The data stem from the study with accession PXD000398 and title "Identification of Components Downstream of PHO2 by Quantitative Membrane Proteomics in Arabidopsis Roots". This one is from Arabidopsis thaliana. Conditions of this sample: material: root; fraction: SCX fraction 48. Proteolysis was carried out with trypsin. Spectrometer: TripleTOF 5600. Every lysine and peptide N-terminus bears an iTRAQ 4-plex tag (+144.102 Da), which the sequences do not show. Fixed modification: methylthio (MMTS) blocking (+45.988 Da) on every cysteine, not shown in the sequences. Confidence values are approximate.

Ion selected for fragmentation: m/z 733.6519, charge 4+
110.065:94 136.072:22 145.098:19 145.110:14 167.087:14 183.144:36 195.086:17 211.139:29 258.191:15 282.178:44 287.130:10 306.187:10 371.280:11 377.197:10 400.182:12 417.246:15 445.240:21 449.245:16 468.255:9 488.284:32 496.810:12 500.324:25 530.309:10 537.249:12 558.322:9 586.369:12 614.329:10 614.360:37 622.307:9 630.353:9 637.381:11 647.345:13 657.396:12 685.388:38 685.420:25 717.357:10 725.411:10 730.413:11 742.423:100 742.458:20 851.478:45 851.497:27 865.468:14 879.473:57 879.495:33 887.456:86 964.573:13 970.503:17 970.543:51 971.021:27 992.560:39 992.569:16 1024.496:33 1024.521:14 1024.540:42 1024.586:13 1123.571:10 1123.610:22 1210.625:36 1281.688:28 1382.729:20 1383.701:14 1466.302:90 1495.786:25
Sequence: ILENAGHLPLAYITASVHGLNDIAER
P(correct): 99%
Chemical formula: C128[13C]3H211N36[15N]O39
Bond coverage: 17 of 25
Precursor neutral mass: 2930.578 Da
Peak identities: 742.423 [b6+] | 1466.302 [parent++] | 887.456 [y8+] | 879.473 [b7+] | 685.388 [b5+] | 614.360 [b4+] | 1210.625 [y11+] | 488.284 [y4+] | 500.324 [b3+] | 1495.786 [y14+] | 1382.729 [y13+] | 970.503 [y18++] | 992.569 [b8+] | 258.191 [b1+] | 145.110 [cleaved tag] | 1024.521 [y9+] | 964.573 [a8+] | 647.345 [y18+++] | 586.369 [a4+] | 400.182 [internal GLND] | 637.381 [b11++] | 371.280 [b2+] | 287.130 [y2-NH3+] | 717.357 [y6+] | 1123.571 [y10+]